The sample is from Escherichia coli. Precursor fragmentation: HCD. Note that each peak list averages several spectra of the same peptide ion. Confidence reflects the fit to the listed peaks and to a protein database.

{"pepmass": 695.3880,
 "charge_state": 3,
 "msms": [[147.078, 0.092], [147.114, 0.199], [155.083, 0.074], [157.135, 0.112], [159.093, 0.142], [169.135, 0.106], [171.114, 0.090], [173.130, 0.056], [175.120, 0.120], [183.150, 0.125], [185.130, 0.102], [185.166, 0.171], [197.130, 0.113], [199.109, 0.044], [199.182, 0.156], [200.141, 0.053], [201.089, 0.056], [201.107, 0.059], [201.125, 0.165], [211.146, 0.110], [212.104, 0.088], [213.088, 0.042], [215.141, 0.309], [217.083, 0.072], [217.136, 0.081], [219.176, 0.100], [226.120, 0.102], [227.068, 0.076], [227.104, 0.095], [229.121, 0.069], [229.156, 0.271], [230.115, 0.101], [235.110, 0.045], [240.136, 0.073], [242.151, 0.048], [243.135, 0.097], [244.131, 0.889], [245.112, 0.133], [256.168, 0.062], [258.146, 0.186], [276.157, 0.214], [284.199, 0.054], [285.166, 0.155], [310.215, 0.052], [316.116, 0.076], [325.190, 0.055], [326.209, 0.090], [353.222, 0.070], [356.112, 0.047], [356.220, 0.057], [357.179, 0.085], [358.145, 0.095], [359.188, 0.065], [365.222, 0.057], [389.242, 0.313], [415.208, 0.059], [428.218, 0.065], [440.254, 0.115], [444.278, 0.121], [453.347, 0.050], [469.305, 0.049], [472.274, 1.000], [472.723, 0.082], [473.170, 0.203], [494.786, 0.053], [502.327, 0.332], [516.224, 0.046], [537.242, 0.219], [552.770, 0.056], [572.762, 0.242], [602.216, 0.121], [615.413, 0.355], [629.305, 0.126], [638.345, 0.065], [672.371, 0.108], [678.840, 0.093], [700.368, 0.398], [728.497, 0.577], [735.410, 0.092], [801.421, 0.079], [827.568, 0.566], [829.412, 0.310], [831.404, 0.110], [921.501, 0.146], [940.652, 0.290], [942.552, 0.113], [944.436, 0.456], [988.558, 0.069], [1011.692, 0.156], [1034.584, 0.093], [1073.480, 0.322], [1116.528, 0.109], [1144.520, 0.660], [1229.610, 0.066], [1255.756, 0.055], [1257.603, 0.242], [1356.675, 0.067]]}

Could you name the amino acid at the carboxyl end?
Lysine, written K.

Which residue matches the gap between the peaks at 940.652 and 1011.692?
The difference is 71.040, which corresponds to alanine (A), residue mass 71.037.

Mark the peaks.
472.274: b4
1144.520: b10
728.497: y6
827.568: y7
944.436: b8
700.368: b6
615.413: y5
502.327: y4
1073.480: b9
389.242: y3
829.412: b7
215.141: int(IE-28)
940.652: y8
1257.603: b11
572.762: b10^2
537.242: b9^2
276.157: y2
473.170: int(PMED)
147.114: y1
258.146: y2-18
1011.692: y9
285.166: b5^2
629.305: b11^2
183.150: int(LP-28)
602.216: int(PMEDE)
444.278: a4
157.135: int(AL-28)
211.146: int(LP)
1116.528: a10
672.371: a6
185.130: int(AL)
243.135: int(IE)
358.145: int(PME)
678.840: b12^2
472.723: b8^2
801.421: a7
316.116: int(DEA)
1356.675: b12
1229.610: a11
359.188: b3
415.208: b7^2
356.220: int(LIE)
201.089: int(EA)
1255.756: y11
284.199: int(ALV)
453.347: int(LLLI)
469.305: int(LLIE)

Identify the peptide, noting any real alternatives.
1) RMALPMEDEALVLLLIEK	99%

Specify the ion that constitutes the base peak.
Peak at m/z 472.274, assigned b4: the first 4 residues (RMAL), charge 1+.

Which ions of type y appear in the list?
y1, y2, y3, y4, y5, y6, y7, y8, y9 and y11.

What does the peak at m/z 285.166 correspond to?
m/z 285.166 corresponds to b5^2, i.e. the first 5 residues (RMALP), charge 2+.

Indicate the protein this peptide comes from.
Selenocysteine-specific elongation factor (selB, P14081), residues 447 to 464.